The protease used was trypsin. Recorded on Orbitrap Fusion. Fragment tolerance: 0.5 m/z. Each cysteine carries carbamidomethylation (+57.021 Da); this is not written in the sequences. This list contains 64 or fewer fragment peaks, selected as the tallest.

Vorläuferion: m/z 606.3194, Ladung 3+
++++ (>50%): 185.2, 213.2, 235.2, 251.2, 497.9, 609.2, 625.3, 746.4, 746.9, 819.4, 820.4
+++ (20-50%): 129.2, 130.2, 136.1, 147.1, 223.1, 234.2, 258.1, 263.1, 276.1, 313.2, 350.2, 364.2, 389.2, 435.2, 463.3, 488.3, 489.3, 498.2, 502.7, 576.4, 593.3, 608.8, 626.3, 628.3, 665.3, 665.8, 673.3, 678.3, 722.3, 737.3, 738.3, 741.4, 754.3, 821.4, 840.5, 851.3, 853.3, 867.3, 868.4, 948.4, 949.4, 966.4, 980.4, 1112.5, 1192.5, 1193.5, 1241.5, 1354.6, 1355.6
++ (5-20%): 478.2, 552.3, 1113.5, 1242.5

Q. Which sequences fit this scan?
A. LVIHLEDNEEHVLEK, 98%

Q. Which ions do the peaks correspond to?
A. y1 = 147.1 | a2 = 185.2 | b2 = 213.2 | y2-H2O = 258.1 | y2 = 276.1 | y5++ = 313.2 | y3 = 389.2 | a4 = 435.2 | b4 = 463.3 | y4 = 488.3 | y12+++ = 497.9 | b5 = 576.4 | y5 = 625.3 | y5 iso1 = 626.3 | b11++ = 665.3 | y11++ = 678.3 | y6-NH3 or y12-H2O++ = 737.3 | y12++ = 746.4 | y6 = 754.3 | y8-NH3 = 980.4 | y9 = 1112.5 | y9 iso1 = 1113.5 | b10 = 1192.5 | b10 iso1 = 1193.5 | y10 = 1241.5 | y10 iso1 = 1242.5 | y11 = 1354.6 | y11 iso1 = 1355.6